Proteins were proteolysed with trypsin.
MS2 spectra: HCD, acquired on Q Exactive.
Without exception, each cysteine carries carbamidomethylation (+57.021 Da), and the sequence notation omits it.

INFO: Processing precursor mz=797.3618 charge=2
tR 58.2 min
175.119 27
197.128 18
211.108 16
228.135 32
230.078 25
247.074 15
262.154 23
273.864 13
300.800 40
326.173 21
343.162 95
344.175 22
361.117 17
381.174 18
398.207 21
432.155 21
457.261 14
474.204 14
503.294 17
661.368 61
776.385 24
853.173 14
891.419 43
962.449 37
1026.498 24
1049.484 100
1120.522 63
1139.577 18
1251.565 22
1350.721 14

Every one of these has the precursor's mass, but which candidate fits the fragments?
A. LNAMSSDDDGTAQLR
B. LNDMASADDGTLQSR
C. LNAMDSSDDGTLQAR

B = LNDMASADDGTLQSR. Number of matched b and y ions: 2 for A, 13 for B and 4 for C.

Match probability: 0.99
Fragment assignments:
mz,ion
1049.484,y10+
343.162,b3+
1120.522,y11+
661.368,y6+
891.419,y8+
962.449,y9+
228.135,b2+
175.119,y1+
230.078,ND internal
776.385,y7+
262.154,y2+
1251.565,y12+
432.155,NDMA internal
361.117,NDM internal
503.294,y4+
211.108,b2-NH3+
247.074,DM internal
474.204,b4+